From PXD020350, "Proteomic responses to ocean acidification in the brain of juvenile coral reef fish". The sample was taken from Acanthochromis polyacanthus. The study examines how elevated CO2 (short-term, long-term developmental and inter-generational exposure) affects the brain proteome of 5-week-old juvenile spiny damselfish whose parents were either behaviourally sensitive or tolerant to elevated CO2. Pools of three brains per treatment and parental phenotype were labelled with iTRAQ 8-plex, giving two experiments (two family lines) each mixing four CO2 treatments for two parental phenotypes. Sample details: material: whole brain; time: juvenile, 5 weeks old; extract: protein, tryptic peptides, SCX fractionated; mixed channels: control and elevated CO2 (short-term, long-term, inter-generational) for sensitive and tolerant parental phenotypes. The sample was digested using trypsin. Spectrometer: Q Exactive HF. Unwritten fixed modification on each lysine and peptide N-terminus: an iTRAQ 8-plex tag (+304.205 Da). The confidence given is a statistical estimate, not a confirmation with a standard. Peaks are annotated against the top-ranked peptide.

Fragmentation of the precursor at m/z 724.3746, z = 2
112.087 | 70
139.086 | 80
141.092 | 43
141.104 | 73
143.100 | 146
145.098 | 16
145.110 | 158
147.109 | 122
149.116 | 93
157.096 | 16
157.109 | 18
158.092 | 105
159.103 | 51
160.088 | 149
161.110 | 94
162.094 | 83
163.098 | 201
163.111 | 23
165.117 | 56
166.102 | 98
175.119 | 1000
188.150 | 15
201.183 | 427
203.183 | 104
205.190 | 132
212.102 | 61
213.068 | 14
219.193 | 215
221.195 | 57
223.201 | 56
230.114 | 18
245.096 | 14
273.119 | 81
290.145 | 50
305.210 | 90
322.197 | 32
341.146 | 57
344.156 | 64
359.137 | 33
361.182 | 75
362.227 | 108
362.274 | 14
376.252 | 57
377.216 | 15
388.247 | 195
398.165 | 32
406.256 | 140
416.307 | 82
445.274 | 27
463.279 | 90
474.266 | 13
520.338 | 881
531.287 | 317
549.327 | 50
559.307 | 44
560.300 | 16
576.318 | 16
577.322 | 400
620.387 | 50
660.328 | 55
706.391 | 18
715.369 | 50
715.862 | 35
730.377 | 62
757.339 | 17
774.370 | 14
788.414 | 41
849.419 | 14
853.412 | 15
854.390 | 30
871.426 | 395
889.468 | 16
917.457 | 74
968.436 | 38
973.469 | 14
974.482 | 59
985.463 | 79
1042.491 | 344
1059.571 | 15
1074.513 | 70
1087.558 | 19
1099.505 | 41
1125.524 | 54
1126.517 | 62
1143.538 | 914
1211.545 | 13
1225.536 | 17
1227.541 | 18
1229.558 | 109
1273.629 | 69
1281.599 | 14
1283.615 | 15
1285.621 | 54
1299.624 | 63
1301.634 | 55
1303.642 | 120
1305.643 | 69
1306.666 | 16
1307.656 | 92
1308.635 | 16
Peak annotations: Imm-R-NH3 at 112.087 | y1-H2O at 157.109 | y1-NH3 at 158.092 | y1 at 175.119 | y2-NH3 at 273.119 | y2 at 290.145 | intact tag at 305.210 | internal-PNE at 341.146 | y3-NH3 at 344.156 | y3 at 361.182 | internal-PNEG at 398.165 | b1 at 406.256 | b2-H2O at 445.274 | b2 at 463.279 | y4 at 474.266 | y5 at 531.287 | a3 at 549.327 | b3-H2O at 559.307 | b3-NH3 at 560.300 | b3 at 577.322 | y6 at 660.328 | p-H2O++ at 715.369 | p-NH3++ at 715.862 | y7-NH3 at 757.339 | y7 at 774.370 | b5 at 788.414 | y8-H2O at 853.412 | y8-NH3 at 854.390 | y8 at 871.426 | a6 at 889.468 | b6 at 917.457 | y9-NH3 at 968.436 | b7 at 974.482 | y9 at 985.463 | y10 at 1042.491 | a8 at 1059.571 | b8 at 1087.558 | b10 at 1273.629
Possible peptides:
1. TGNPNEGLADR (99%)
Calculated mass: 1446.7370 Da
Mass error: -1.6 ppm
Cleavages seen: 10 of 10
From protein: Carboxylic ester hydrolase (A0A3Q1EVU7)
Location: 526-536
Residues the ladder does not order: none